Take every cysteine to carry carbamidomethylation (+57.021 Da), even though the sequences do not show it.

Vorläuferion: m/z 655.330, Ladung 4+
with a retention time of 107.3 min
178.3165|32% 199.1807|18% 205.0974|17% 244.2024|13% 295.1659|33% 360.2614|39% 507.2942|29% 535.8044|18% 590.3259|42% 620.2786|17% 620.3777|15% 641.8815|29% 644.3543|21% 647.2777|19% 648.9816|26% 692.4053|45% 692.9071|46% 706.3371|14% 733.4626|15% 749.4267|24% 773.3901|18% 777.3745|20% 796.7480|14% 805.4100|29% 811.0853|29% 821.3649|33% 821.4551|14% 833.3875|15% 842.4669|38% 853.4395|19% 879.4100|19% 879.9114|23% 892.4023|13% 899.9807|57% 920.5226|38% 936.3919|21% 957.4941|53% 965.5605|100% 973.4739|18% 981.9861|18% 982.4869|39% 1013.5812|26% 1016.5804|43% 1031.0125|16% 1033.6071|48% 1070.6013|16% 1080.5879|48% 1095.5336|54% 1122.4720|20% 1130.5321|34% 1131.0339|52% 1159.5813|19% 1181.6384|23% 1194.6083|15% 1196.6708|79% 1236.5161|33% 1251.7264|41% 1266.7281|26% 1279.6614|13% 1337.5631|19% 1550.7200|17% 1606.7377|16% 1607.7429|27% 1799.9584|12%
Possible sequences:
  TLKYPIEHGIITNWDDM[Oxidation]EKIW, 0.99
Elemental formula: C121H180N28O35S
Theoretical neutral mass: 2617.2887 Da
Share of listed intensity explained: 44%
Bond coverage: 14 of 20
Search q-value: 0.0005
Observed mass: 2617.291 Da
Fragment annotation:
ion	m/z
c15++	899.98
c18++	1095.53
c16++	957.49
z18++ iso1	1131.03
c12++ iso1	692.91
c12++	692.41
c3	360.26
c14++	842.47
z18++	1130.53
z6	821.36
z9	1236.52
c11++	641.88
c20+++	811.09
b20+++	805.41
c13++	749.43
z14++ iso1	879.91
z7	936.39
z8	1122.47
c19++	1159.58
z14++	879.41
z10	1337.56
c19+++	773.39
y1	205.10
c17++	1031.01
c6	733.46
c5	620.38
z5	706.34

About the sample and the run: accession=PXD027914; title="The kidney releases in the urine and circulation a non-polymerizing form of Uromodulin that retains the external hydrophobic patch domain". The analysed material came from Homo sapiens. Sample details: method: Orbitrap Fusion Lumos, chymotrypsin digest, EThcD. Cleaved with chymotrypsin. Ion dissociation was performed by EThcD.